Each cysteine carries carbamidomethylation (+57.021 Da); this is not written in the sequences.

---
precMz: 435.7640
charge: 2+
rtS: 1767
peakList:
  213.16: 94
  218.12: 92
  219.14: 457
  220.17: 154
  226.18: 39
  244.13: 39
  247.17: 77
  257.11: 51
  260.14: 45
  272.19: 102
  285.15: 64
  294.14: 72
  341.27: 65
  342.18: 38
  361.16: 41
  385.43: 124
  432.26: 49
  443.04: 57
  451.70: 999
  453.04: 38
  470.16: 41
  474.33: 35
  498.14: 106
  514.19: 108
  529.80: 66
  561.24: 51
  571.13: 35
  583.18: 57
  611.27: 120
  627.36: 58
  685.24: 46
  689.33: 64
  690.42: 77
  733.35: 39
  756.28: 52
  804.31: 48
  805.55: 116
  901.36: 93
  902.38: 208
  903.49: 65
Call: HFVNIIK
Probability: 0.90
Formula: C42H67N11O9
Error: +1.3 ppm
Intensity explained: 11%
Protein match: Surfactin synthase subunit 2 (srfAB, Q04747)
Order not fixed by the main ion series: I6-K7
Assigned peaks: 611.27 is b5, 498.14 is b4, 285.15 is b2, 257.11 is a2, 260.14 is y2, 733.35 is y6, 244.13 is y4++

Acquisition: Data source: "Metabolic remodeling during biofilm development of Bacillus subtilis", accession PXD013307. Sample origin: Bacillus subtilis subsp. subtilis NCIB 3610 = ATCC 6051 = DSM 10. The sample: strain: NCIB 3610; material: pellicle biofilm cells; time: 32 h. Peptides were produced with trypsin as the protease. Fragmented using HCD. Fragment tolerance: 0.5 m/z.